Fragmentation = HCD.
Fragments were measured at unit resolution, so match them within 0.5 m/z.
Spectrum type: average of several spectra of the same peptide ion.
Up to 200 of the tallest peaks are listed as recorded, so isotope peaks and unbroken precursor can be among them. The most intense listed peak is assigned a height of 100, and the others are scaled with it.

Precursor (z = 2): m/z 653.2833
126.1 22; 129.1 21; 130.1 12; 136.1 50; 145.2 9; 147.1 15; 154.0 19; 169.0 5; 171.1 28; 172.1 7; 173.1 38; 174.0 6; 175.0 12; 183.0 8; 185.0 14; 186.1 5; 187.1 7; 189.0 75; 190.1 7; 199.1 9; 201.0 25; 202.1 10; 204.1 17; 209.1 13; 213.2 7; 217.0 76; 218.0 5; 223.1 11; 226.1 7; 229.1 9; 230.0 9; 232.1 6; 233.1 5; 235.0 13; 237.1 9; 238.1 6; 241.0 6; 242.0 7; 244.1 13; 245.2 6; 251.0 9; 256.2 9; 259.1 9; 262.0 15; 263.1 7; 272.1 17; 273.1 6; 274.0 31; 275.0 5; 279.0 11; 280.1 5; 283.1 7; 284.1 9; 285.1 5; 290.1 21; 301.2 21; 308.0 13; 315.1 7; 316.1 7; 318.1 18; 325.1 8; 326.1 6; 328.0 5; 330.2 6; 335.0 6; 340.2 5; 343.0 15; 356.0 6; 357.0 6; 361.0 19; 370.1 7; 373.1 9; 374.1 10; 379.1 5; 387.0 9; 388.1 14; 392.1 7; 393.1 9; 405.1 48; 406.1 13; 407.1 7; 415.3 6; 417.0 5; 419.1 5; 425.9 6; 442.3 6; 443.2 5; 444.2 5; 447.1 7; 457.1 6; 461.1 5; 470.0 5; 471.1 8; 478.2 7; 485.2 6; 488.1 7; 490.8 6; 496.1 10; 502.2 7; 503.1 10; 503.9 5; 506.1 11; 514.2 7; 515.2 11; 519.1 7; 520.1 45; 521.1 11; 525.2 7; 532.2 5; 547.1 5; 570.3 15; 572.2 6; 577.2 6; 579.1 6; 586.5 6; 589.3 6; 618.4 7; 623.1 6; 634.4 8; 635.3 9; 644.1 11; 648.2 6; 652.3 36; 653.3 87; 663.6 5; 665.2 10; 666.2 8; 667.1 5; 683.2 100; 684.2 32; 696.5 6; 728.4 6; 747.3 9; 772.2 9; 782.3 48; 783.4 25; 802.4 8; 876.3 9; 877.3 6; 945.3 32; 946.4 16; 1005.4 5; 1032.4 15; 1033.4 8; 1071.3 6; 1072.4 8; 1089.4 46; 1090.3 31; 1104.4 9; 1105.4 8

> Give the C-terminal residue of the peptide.
K, that is, lysine.

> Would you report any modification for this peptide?
No, nothing to report.

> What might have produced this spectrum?
SEGSYVYDSNGK
Certainty: 0.99

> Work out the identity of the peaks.
136.1  Imm-Y
147.1  y(1)
189.0  a(2)
204.1  y(2)
217.0  b(2)
274.0  b(3)
318.1  y(3)
343.0  b(4)-H2O
361.0  b(4)
388.1  y(4)-NH3
405.1  y(4)
406.1  y(4) iso1
496.1  a(5)
503.1  y(5)-NH3
506.1  b(5)-H2O
520.1  y(5)
521.1  y(5) iso1
623.1  b(6)
644.1  prec-H2O 2+
665.2  y(6)-H2O
683.2  y(6)
684.2  y(6) iso1
782.3  y(7)
783.4  y(7) iso1
945.3  y(8)
946.4  y(8) iso1
1032.4  y(9)
1033.4  y(9) iso1
1089.4  y(10)
1090.3  y(10) iso1

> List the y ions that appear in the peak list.
y1, y2, y3, y4, y5, y6, y7, y8, y9 and y10.

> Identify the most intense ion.
m/z 683.2 is identified as y(6), representing the last 6 residues (YDSNGK), charge 1+.

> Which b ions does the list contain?
b2, b3, b4 and b6.

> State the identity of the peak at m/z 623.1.
The peak at m/z 623.1 is assigned to b(6), which represents the first 6 residues (SEGSYV), charge 1+.